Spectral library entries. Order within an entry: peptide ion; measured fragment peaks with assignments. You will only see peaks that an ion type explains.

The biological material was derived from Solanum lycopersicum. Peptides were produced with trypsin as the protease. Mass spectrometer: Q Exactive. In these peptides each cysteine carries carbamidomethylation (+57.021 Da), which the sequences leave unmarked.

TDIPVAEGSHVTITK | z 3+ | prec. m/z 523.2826
110.072 257 Imm-H
129.103 607 y(1)-H2O
130.086 239 y(1)-NH3
147.113 428 y(1)
189.087 349 a(2)
217.082 999 b(2)
248.159 321 y(2)
268.166 192 internal-PVA
413.563 70 y(12)^3
462.295 243 y(4)
561.361 82 y(5)
619.839 331 y(12)^2
842.473 108 y(8)
971.521 251 y(9)
1042.548 512 y(10)
1141.616 76 y(11)
Assignment confidence: secure